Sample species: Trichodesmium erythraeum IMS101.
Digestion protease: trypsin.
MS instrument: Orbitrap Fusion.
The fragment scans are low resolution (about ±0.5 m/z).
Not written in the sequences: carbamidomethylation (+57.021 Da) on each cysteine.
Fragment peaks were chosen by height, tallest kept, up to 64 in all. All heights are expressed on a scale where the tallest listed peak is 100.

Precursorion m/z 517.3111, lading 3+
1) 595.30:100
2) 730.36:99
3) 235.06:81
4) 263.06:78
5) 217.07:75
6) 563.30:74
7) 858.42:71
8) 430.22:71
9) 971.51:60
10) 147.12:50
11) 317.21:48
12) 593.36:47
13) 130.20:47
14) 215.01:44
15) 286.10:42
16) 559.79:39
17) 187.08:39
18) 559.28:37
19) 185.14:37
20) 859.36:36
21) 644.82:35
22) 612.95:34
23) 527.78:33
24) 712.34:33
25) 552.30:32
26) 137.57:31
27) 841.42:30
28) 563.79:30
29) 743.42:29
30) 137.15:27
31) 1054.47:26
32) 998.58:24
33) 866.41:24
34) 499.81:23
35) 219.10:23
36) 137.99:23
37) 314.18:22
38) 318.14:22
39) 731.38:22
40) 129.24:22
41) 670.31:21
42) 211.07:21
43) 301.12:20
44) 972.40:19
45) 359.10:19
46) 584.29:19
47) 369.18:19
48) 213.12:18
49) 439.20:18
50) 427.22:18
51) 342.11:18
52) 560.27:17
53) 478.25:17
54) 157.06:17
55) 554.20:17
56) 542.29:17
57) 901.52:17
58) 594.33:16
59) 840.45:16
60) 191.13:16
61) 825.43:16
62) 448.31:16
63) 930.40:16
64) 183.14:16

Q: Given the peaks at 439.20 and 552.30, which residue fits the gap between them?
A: Here the gap is 113.10, a match for leucine or isoleucine (L/I) with its residue mass of 113.08.

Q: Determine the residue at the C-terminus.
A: Residue: lysine (K).

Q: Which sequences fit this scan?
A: IVEPIPSAALEAIVK
Assignment confidence: high

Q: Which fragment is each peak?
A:
| m/z | ion |
|---|---|
| 430.22 | y(4) |
| 147.12 | y(1) |
| 559.28 | y(5) |
| 185.14 | a(2) |
| 552.30 | b(5) |
| 743.42 | y(7) |
| 998.58 | y(10) |
| 499.81 | y(10)++ |
| 314.18 | a(3) |
| 359.10 | y(3) |
| 369.18 | b(7)++ |
| 213.12 | b(2) |
| 439.20 | b(4) |
| 342.11 | b(3) |
| 542.29 | y(5)-NH3 |
| 901.52 | y(9) |

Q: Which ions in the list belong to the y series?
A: y1, y3, y4, y5, y7, y9 and y10.

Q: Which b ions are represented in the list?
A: b2, b3, b4, b5 and b7.